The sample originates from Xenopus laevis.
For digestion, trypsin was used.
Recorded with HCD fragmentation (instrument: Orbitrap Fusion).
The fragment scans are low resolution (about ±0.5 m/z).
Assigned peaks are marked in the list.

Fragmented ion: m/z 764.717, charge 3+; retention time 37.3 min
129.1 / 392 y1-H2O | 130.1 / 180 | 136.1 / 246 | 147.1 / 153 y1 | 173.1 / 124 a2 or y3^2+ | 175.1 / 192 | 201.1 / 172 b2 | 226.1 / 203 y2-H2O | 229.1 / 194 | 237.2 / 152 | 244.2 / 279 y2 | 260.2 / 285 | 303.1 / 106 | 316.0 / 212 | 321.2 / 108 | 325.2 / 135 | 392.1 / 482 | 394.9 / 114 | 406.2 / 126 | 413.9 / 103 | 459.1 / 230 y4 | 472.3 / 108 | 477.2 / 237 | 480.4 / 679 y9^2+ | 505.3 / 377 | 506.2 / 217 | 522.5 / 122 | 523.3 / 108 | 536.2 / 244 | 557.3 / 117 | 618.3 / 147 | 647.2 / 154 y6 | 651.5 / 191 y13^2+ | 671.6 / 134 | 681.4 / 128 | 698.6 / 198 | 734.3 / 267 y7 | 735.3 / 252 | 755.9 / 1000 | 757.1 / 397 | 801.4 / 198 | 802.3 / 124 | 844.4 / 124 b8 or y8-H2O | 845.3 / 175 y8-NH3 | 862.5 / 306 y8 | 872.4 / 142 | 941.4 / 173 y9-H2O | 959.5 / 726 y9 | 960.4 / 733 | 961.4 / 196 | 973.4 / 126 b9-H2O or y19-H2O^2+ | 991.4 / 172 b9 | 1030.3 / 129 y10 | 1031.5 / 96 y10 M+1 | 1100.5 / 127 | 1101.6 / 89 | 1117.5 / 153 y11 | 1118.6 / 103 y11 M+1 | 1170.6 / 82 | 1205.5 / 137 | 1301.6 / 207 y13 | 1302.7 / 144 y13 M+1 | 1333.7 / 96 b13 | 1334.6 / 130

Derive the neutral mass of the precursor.
2291.129 Da = 3 × (m/z − 1.00728).

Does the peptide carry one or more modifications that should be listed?
No, none to report.

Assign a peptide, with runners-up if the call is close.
{"SLKEEGISFPSSAPQSTSNTPK": "very strong"}

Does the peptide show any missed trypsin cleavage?
1, C-terminal to K3.